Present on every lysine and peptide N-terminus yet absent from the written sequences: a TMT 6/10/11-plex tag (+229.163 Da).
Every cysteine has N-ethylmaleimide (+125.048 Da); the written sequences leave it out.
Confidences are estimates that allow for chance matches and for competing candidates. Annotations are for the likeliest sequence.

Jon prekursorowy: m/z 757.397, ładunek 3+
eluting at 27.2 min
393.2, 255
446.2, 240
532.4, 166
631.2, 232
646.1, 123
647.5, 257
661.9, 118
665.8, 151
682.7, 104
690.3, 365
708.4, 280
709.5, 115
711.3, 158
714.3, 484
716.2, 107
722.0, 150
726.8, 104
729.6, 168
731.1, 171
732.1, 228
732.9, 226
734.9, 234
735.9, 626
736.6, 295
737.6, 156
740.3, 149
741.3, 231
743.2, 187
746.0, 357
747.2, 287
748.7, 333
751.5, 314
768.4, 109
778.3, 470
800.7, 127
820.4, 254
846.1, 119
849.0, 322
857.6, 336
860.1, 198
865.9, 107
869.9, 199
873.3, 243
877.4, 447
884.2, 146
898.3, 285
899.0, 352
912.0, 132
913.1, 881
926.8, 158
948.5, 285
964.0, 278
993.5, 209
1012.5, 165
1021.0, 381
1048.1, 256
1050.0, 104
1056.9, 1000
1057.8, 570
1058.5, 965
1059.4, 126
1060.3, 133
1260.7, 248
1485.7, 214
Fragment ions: y4 at 446.2; y7 at 778.3; y9 at 948.5; y12 at 1260.7; y15 at 1485.7; y17^2+ at 869.9; y18^2+ at 899.0; y19^2+ at 964.0; b3 at 532.4; b5^2+ at 393.2; b11^2+ at 661.9; b12^2+ at 690.3; b14^2+ at 820.4; b15^2+ at 849.0; b16^2+ at 913.1; b5-NH3 at 768.4; b8-NH3 at 993.5; y6 or y12^2+ at 631.2; parent-H2O^3+ at 751.5
Interpretation: NMGPRPGAPSQGLFGQPSSR
Confidence: 99%
Alternatives: none
Modifications: only the fixed ones
Molecular formula: C94[13C]4H157N30[15N]O29S
Calculated monoisotopic mass: 2269.1589 Da
Matched intensity: 32%
Bond coverage: 11 of 19
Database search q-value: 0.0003
Protein: Nuclear receptor coactivator 5 (Ncoa5, Q91W39)
Protein positions: 496-515
Taxon: Mus musculus
Neutral mass: 2269.169 Da
Order not fixed by the main ion series: P4-R5, P6-A8, P9-Q11, P17-R20

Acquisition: This one is from Mus musculus. Digestion enzyme: trypsin. For these measurements the instrument was LTQ Orbitrap Velos and fragmentation was done by CID. Expect fragment mass errors of up to 0.5 m/z.